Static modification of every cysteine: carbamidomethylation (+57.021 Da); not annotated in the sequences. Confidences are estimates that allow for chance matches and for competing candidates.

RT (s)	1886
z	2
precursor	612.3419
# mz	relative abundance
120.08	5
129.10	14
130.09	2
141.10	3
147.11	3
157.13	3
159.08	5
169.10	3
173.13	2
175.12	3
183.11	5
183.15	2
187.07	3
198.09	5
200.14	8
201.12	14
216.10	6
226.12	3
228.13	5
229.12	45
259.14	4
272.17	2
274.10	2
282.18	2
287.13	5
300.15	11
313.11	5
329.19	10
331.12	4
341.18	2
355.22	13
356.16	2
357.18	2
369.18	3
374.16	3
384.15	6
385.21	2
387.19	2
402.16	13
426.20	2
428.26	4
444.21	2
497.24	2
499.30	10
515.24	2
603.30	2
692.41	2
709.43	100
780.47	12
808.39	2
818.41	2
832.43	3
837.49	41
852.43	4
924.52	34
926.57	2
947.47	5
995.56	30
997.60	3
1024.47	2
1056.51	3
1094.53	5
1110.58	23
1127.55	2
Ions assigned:
mz,ion
175.12,y1
272.17,y2
329.19,y3
428.26,y4
499.30,y5
709.43,y7
355.22,y7^2
780.47,y8
837.49,y9
924.52,y10
995.56,y11
1110.58,y12
229.12,b2
300.15,b3
387.19,b4
444.21,b5
515.24,b6
692.41,y7-NH3
369.18,b4-H2O
426.20,b5-H2O
497.24,b6-H2O
201.12,a2
141.10,internal AP-CO
159.08,internal AS
169.10,internal AP
187.07,internal DA
198.09,internal ASG-H2O
216.10,internal ASG
226.12,internal GAP
228.13,internal AVG
274.10,internal DAS
282.18,internal API
287.13,internal ASGA
331.12,internal DASG
Peptide candidates:
1) IDASGAPIAVGPR (prob. 99%)
Mods: none; Calculated mass: 1222.6670 Da; Measured neutral mass: 1222.669 Da; Order taken from the database: P7-I8

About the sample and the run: The biological material was derived from Caenorhabditis elegans. Sample details: material: embryos; treatment: heat stress (26 °C); extract: GFP-Trap immunoprecipitation. Proteins were digested with trypsin. Run on Orbitrap Exploris 480, fragmented with HCD.